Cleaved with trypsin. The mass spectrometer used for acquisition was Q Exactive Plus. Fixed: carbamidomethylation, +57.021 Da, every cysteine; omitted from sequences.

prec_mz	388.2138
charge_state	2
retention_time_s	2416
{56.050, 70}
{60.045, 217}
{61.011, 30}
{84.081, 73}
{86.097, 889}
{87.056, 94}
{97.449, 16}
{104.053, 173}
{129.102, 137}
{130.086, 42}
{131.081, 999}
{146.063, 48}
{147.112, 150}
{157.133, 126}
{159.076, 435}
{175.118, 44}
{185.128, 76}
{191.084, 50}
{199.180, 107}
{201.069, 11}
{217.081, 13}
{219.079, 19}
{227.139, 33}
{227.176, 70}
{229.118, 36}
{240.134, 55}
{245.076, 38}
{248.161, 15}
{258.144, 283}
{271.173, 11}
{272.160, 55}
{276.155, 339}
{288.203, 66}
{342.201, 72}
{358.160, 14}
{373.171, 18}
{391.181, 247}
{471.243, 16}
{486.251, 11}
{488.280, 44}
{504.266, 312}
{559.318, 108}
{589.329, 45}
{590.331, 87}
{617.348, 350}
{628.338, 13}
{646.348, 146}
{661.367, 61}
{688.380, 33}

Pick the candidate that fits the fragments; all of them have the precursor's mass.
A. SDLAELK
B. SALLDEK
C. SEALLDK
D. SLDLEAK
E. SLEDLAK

Option B.

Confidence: 99%
Peak assignments: 147.11 y1; 276.16 y2; 391.18 y3; 504.27 y4; 617.35 y5; 688.38 y6; 159.08 b2; 272.16 b3; 129.10 y1-H2O; 130.09 y1-NH3; 258.14 y2-H2O; 373.17 y3-H2O; 486.25 y4-H2O; 60.05 a1; 131.08 a2; 157.13 int. AL-CO; 185.13 int. AL; 199.18 int. LL-CO; 217.08 int. DE-CO; 227.18 int. LL; 229.12 int. LD; 245.08 int. DE; 342.20 int. LLD; 358.16 int. LDE; 471.24 int. LLDE; 84.08 K-NH3 immonium; 86.10 L/I immonium